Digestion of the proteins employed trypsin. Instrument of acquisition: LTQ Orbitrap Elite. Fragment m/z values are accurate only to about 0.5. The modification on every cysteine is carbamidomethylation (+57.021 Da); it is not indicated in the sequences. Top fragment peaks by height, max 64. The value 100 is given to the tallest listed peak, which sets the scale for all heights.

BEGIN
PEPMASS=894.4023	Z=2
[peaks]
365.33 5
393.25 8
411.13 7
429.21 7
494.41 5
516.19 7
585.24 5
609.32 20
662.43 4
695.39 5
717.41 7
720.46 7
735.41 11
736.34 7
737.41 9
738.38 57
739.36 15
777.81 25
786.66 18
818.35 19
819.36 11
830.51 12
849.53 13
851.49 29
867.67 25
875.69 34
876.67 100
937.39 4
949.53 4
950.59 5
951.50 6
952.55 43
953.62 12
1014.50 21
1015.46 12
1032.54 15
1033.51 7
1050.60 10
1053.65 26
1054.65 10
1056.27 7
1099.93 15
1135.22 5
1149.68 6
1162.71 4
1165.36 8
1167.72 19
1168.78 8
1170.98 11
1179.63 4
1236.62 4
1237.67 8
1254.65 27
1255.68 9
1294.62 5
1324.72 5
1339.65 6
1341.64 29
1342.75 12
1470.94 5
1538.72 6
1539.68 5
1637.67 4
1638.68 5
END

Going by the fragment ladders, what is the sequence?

The precursor sits at m/z 894.4023 with charge 2+, so the neutral mass is 1786.790 Da.

The y ladder begins at 19.018 (water plus a proton) and is read from the C-terminus:
y? 365.33: +346.31 = maybe C(+57.02) + W; order not shown
y? 494.41: +129.08 = E
y? 609.32: +114.91 = D
y? 738.38: +129.06 = E
y? 851.49: +113.11 = L/I
y? 952.55: +101.06 = T
y? 1053.65: +101.10 = T
y? 1167.72: +114.07 = N
y? 1254.65: +86.93 = S
y? 1341.64: +86.99 = S
Remainder from the last y ion to MH+: 446.16 = a stretch of undetermined residues

We read the b series from the N-terminus, starting from a proton (1.007):
b? 735.41: +734.40 = a stretch of undetermined residues
b? 937.39: +201.98 = maybe A + M, or D + S, or T + T; order not shown
b? 1050.60: +113.21 = L/I
b? 1179.63: +129.03 = E
b? 1294.62: +114.99 = D
b? 1538.72: +244.10 = maybe D + E, or F + P, or L/I + M, or M(+15.99) + P; order not shown
b? 1637.67: +98.95 = V
From the final b ion to the full peptide (MH+, water subtracted): 132.12 = a stretch of undetermined residues

The complement of y 365.33 lies 115.25 from b 1538.72: D

These singly charged ions give only part of the sequence: [446.16]SSNTTLEDEDV[132.12]. L is written for L/I.

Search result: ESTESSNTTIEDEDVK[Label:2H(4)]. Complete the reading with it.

446.16 = ESTE (calculated 446.165)
132.12 = K[Label:2H(4)] (calculated 132.120)
Total: 1786.789 Da calculated, 1786.790 Da from the precursor.

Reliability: 99%
Matched peaks: 365.33 = y3; 429.21 = b4-H2O; 494.41 = y4; 516.19 = b5-H2O; 609.32 = y5; 662.43 = y12-H2O^2; 717.41 = b7-H2O; 720.46 = y6-H2O; 735.41 = b7; 738.38 = y6; 739.36 = y6 iso1; 786.66 = y14^2; 818.35 = b8-H2O; 851.49 = y7; 937.39 = b9; 952.55 = y8; 953.62 = y8 iso1; 1032.54 = b10-H2O; 1050.60 = b10; 1053.65 = y9; 1054.65 = y9 iso1; 1149.68 = y10-H2O; 1167.72 = y10; 1168.78 = y10 iso1; 1179.63 = b11; 1236.62 = y11-H2O; 1237.67 = y11-NH3; 1254.65 = y11; 1255.68 = y11 iso1; 1294.62 = b12; 1324.72 = y12-NH3; 1341.64 = y12; 1342.75 = y12 iso1; 1538.72 = b14; 1539.68 = b14 iso1; 1637.67 = b15; 1638.68 = b15 iso1